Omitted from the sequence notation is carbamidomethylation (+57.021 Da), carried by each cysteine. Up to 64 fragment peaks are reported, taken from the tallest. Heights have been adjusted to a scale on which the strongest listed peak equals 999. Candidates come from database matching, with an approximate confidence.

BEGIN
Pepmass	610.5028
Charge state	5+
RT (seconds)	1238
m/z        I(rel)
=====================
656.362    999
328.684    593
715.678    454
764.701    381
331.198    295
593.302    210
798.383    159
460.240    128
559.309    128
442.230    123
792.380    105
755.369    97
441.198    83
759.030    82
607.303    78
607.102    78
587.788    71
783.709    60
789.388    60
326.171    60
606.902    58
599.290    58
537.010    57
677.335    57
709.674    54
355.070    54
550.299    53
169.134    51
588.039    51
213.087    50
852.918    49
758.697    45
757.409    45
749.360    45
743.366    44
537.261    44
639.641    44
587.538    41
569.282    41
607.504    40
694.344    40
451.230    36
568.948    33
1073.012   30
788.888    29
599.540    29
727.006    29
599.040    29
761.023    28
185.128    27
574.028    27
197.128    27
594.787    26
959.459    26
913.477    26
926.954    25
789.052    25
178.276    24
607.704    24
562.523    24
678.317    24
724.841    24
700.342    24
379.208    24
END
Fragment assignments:
mz,ion
331.20,y3 +PSK
460.24,y4 +E
559.31,y5 +V
656.36,y6 +P
328.68,y6++
757.41,y7 +T
379.21,y7++
185.13,b2 +LA
451.23,b4 +EH
550.30,b5 +V
913.48,b8 +TYV
599.29,b10++ +HM(ox)
724.84,b12++ +HN
788.89,b13++ +K
852.92,b14++ +Q
568.95,b14+++
639.64,b16+++ +PD
677.34,b17+++ +L
1073.01,b18++ +D
715.68,b18+++
764.70,b19+++ +F
798.38,b20+++ +T
442.23,y4-H2O
606.90,p-H2O^5
607.10,p-NH3^5
169.13,PV-CO internal
197.13,PV internal
213.09,PD internal
326.17,PDL internal
441.20,PDLD internal
569.28,b14+++ M+1
607.30,p-NH3^5 M+1
607.50,p-NH3^5 M+2
607.70,p-NH3^5 M+3
Best hit: LAEHVTYVHM(ox)HNKQPDLDFTPVEPSK (prob. 99%)
Modified residues: oxidation on M10
Molecular formula: C136H206N36O42S
Monoisotopic mass: 3047.4811 Da
Share of listed intensity explained: 75%
Protein: DNA replication licensing factor MCM7 (MCM7, P38132)
Protein positions: 612-637
Taxon: Saccharomyces cerevisiae
Residues the ladder does not order: L1-A2, E3-H4, T6-V8, H9-M10, H11-N12, P15-D16, P24-K26

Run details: The sample material stems from Saccharomyces cerevisiae. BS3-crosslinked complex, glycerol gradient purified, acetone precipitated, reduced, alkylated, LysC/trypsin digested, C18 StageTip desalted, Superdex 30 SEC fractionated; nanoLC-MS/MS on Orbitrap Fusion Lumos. Sample details: run type: fraction series; material: purified MCM2-7 double hexamer-Sld3/Sld7 protein complex; treatment: BS3 crosslinking; dose: 5 mM BS3; extract: tryptic peptides, size exclusion enriched crosslinked peptides; fraction: SEC fraction 7. Peptides were produced with trypsin as the protease. Measured on Orbitrap Fusion Lumos.